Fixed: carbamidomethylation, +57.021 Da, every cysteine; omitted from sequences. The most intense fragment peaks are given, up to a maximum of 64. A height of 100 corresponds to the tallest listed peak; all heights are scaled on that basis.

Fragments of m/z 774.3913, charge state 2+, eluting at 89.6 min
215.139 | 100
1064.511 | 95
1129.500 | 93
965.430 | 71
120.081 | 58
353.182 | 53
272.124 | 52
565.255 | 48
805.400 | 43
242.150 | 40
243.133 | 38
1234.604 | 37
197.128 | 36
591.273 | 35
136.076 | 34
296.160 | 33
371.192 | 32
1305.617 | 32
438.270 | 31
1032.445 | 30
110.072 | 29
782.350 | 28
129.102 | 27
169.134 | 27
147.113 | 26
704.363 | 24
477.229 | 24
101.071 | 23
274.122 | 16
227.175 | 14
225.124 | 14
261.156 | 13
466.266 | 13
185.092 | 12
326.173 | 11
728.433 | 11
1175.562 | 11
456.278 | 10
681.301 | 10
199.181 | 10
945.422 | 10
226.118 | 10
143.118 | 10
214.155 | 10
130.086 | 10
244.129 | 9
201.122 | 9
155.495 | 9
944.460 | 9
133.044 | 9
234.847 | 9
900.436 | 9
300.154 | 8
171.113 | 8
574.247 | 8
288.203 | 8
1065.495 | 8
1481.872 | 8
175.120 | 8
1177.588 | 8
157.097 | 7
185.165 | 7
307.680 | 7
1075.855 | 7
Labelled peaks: y1 147.113, y2 261.156, y4 477.229, y5 591.273, y6 704.363, y7 805.400, y8 965.430, y9 1064.511, y10 1177.588, y11 1234.604, b2 243.133, b4 371.192, y1-H2O 129.102, y1-NH3 130.086, y2-NH3 244.129, y5-NH3 574.247, b2-H2O 225.124, b3-H2O 296.160, b4-H2O 353.182, b5-H2O 466.266, a2 215.139, int. GI-CO 143.118, int. GI 171.113, int. LAG 242.150, imm(C(cam)) 133.044
Putative peptide: ELAGIVCTLNSENK - 99%
PTMs: only the fixed ones; Molecular formula: C64H110N18O24S; Calculated mass: 1546.7661 Da; Mass error: +1.3 ppm; Matched intensity: 50%; Backbone bonds with an ion: 11 of 13; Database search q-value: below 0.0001; Protein match: THUMP domain-containing protein 1 (THUMPD1, Q9NXG2); Residues: 216-229; Neutral mass: 1546.768 Da; Residues whose order the peaks leave open: E1-L2, S11-E12
Looks chimeric with: GDVFPSYTCTCLK [z=2] - b3 272.124, y5 681.301, y6 782.350, y8 1032.445, y9 1129.500

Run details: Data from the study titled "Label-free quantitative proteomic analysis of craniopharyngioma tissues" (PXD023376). The sample analysed here came from Homo sapiens. The proteins had been digested by trypsin. Acquisition details: instrument Q Exactive Plus, fragmentation HCD.